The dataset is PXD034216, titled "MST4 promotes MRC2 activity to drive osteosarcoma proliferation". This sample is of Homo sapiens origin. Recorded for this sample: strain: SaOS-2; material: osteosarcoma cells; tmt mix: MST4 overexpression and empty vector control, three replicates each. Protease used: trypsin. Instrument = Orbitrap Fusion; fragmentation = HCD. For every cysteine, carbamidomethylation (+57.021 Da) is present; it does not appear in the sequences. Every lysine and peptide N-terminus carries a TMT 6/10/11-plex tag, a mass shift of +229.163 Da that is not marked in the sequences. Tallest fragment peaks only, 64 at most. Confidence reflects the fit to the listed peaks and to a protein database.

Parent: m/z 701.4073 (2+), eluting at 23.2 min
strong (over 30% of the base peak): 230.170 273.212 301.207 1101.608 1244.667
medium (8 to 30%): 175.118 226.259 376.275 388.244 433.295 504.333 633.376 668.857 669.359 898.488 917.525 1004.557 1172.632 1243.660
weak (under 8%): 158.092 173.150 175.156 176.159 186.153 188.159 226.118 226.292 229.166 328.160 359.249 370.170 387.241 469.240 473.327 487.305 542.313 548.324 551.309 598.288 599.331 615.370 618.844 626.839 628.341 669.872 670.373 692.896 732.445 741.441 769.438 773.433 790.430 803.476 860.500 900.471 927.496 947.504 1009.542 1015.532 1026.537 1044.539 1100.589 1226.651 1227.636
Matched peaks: 230.170 is tag ion, 1101.608 is y9, 301.207 is b1, 273.212 is a1, 504.333 is y2, 633.376 is y3, 376.275 is y1, 917.525 is y7, 898.488 is b8, 1004.557 is y8, 732.445 is y4, 670.373 is b6, 769.438 is b7, 370.170 is int(PSGGA), 359.249 is y1-NH3, 551.309 is y9(2+), 692.896 is precursor-NH3(2+), 469.240 is int(PSGGAV), 599.331 is b5, 487.305 is y2-NH3, 741.441 is a7, 1026.537 is b9, 860.500 is y6, 542.313 is b4, 803.476 is y5, 615.370 is y3-H2O
Top candidate: APSGGAVEQK
Certainty: 99%
PTMs: only the fixed ones
Theoretical neutral mass: 1400.8029 Da
Matched intensity: 62%
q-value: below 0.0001
Protein: Chromobox protein homolog 2 (CBX2, Q14781)
Location: 311-320